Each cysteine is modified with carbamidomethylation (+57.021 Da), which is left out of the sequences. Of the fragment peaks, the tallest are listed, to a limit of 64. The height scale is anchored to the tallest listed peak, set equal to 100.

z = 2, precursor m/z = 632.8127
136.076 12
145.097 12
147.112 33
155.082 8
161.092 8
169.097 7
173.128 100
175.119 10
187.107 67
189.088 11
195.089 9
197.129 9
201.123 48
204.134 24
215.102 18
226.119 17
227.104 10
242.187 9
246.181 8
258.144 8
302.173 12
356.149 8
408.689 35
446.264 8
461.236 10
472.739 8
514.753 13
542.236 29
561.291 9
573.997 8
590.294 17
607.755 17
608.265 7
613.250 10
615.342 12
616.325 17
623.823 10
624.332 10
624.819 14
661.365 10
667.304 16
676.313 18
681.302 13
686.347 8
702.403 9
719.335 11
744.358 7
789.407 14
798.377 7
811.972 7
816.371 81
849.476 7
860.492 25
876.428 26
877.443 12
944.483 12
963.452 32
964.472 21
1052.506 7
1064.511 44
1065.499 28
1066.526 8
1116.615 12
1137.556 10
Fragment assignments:
147.112,y1
246.181,y2
446.264,y4
561.291,y5
676.313,y6
789.407,y7
876.428,y8
963.452,y9
1064.511,y10
201.123,b2
302.173,b3
173.128,a2
Candidate sequences:
- SLTSSLDDAEVK: 99%
PTMs: none | Precursor mass error: -6.8 ppm | Intensity explained: 31% | Cleavages seen: 9 of 11

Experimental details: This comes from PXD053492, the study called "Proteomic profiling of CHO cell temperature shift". The specimen is from Cricetulus griseus. Conditions of this sample: strain: CHO-K1 (monoclonal antibody producing); material: cells; medium: SFM-II; treatment: temperature shift to 31 °C. Cleaved with trypsin. Peptides were fragmented with HCD and the spectra were recorded on Orbitrap Eclipse.